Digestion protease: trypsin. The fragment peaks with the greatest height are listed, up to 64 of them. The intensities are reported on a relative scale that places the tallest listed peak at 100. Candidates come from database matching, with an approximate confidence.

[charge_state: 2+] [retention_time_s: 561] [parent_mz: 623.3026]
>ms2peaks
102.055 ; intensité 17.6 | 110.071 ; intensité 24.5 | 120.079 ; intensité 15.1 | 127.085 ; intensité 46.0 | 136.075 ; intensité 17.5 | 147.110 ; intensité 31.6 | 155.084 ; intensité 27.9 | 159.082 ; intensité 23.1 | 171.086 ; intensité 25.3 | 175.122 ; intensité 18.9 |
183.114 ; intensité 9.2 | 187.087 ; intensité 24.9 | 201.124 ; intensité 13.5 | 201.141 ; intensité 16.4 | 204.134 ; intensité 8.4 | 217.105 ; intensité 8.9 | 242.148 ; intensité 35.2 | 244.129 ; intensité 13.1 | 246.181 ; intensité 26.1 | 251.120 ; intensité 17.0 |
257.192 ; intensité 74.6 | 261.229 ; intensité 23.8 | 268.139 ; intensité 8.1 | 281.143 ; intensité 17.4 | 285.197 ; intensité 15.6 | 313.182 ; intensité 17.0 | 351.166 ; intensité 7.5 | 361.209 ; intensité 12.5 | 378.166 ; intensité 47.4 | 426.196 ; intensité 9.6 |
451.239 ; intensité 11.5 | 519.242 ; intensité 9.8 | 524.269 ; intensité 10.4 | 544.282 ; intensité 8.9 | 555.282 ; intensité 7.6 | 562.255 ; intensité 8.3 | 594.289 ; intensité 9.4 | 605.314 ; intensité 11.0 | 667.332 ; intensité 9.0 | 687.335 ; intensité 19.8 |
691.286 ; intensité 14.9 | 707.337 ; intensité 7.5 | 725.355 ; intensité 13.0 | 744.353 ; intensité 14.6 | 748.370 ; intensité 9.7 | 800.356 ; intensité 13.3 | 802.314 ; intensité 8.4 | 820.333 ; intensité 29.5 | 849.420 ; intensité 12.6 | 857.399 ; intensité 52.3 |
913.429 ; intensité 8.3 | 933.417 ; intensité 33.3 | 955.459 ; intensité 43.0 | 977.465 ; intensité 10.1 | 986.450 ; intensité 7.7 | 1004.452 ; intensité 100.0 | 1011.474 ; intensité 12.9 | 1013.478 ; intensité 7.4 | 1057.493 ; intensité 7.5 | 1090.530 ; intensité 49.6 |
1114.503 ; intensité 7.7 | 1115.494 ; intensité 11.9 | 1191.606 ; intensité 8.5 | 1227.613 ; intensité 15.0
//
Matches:
1. LQALEEEEER: 99%
Mods: none; Elemental formula: C51H84N14O22; Intensity explained: 27%; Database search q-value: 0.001
Peak identities: y1 175.122; y4 562.255; y5 691.286; y6 820.333; y7 933.417; y8 1004.452; b2 242.148; b3 313.182; y6-H2O 802.314; y8-H2O 986.450; y9-H2O 1114.503; y9-NH3 1115.494; b6-NH3 667.332; a3 285.197; Imm-E 102.055